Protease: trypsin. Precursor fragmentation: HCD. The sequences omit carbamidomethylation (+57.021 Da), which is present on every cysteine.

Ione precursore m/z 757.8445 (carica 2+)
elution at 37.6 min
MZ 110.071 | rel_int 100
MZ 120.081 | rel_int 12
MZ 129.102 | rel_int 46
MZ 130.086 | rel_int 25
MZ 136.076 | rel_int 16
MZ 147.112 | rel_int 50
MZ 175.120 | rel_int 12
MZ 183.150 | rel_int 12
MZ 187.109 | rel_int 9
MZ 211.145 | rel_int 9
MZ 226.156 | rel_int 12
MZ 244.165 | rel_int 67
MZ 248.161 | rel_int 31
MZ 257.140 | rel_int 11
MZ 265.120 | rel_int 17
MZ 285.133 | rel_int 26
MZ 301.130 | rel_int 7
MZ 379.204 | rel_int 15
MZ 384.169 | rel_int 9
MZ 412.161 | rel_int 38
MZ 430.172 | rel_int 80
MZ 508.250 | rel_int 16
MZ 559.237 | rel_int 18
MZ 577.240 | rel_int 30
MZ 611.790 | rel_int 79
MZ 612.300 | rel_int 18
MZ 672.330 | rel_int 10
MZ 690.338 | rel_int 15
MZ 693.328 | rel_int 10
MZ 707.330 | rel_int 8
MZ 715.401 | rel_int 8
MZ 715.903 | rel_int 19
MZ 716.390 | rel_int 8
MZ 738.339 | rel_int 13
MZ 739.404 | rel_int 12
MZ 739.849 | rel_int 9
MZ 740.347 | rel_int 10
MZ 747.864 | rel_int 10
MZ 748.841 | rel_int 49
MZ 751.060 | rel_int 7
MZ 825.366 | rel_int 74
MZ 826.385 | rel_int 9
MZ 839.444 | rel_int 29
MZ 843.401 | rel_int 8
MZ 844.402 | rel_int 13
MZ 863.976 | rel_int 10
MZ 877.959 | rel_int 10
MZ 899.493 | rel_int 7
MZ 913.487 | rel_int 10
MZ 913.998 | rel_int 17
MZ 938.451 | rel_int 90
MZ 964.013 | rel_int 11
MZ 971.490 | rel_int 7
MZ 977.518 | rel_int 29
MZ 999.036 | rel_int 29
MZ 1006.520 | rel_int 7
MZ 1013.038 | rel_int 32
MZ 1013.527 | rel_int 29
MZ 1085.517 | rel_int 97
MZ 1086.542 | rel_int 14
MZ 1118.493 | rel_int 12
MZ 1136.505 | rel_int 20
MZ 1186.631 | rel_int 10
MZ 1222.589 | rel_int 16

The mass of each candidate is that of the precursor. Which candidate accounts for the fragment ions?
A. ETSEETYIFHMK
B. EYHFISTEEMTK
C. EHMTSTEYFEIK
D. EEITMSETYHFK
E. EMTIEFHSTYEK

B

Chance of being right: 99%
Peak assignments: 110.071 H immonium, 1085.517 y9, 938.451 y8, 430.172 b3, 611.790 y10++, 825.366 y7, 147.112 y1, 748.841 p-H2O++, 129.102 y1-H2O, 412.161 b3-H2O, 248.161 y2, 577.240 b4, 285.133 internal HF, 130.086 y1-NH3, 1136.505 b9, 559.237 b4-H2O, 265.120 a2, 1222.589 y10, 136.076 Y immonium, 508.250 y4, 379.204 y3, 690.338 b5, 738.339 y6, 1118.493 b9-H2O, 120.081 F immonium, 257.140 internal HF-CO, 693.328 y11++, 301.130 internal YH